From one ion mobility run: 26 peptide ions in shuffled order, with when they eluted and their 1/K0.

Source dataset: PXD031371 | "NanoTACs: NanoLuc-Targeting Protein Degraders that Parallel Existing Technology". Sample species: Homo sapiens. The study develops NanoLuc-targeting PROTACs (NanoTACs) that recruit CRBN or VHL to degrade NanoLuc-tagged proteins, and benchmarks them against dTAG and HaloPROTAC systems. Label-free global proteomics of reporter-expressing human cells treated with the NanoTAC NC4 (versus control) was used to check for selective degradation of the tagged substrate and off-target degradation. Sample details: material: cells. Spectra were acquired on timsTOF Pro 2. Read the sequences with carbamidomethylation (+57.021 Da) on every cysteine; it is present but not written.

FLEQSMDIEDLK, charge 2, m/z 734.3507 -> 1/K0 1.006, RT 86.9 min
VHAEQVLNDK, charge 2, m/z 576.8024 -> 1/K0 0.885, RT 34.5 min
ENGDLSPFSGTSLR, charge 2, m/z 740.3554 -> 1/K0 0.971, RT 73.4 min
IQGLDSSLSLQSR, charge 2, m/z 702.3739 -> 1/K0 0.949, RT 70.4 min
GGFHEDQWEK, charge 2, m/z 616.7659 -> 1/K0 0.893, RT 41.7 min
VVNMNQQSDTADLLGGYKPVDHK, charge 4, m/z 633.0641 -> 1/K0 0.851, RT 68.3 min
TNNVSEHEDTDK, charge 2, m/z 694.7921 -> 1/K0 0.923, RT 11.2 min
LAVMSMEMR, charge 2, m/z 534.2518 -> 1/K0 0.868, RT 69.1 min
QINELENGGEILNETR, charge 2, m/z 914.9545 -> 1/K0 1.071, RT 75.4 min
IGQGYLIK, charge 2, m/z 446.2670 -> 1/K0 0.784, RT 52.1 min
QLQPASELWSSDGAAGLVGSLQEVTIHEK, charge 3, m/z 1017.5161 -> 1/K0 1.211, RT 105.1 min
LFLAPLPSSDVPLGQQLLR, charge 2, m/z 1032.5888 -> 1/K0 1.178, RT 108.0 min
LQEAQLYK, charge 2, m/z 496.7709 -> 1/K0 0.822, RT 44.0 min
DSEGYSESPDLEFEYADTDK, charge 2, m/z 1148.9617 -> 1/K0 1.187, RT 85.7 min
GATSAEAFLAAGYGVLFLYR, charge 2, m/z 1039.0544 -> 1/K0 1.200, RT 114.5 min
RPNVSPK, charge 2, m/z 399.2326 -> 1/K0 0.746, RT 11.0 min
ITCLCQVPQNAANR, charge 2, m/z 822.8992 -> 1/K0 1.031, RT 52.8 min
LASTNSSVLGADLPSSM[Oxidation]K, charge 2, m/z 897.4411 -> 1/K0 1.074, RT 65.8 min
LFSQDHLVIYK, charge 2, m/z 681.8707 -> 1/K0 0.975, RT 67.8 min
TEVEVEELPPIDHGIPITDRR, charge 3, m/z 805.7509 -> 1/K0 0.927, RT 82.1 min
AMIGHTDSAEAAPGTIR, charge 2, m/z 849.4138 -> 1/K0 1.055, RT 47.6 min
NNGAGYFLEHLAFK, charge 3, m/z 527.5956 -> 1/K0 0.819, RT 91.3 min
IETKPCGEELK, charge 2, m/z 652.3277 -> 1/K0 0.933, RT 36.1 min
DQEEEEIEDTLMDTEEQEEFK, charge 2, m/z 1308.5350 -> 1/K0 1.274, RT 101.2 min
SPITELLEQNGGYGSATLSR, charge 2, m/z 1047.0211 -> 1/K0 1.172, RT 95.3 min
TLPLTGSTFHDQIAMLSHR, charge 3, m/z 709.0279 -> 1/K0 0.951, RT 86.3 min